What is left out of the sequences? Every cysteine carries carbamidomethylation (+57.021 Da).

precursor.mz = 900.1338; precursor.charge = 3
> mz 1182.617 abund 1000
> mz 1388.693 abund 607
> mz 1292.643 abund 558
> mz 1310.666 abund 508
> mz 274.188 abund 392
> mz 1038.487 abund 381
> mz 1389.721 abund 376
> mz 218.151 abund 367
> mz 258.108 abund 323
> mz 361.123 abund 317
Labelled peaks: 274.188 y2 +VR, 1388.693 y12, 1182.617 b10, 1310.666 b11 +Q, 1389.721 b12-H2O, 258.108 int. EQ
Sequence: WREQLAAVLDQPPYEEVTAVEVR
Estimated probability: 0.60
Measured neutral mass: 2697.380 Da

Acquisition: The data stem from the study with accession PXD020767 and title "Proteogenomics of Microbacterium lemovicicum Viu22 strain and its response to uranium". Derived from Microbacterium sp. LEw-1055. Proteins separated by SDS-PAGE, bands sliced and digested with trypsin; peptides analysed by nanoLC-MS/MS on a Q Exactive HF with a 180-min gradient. Sample details: strain: Viu22. Digestion enzyme: trypsin. Spectrometer: Q Exactive HF.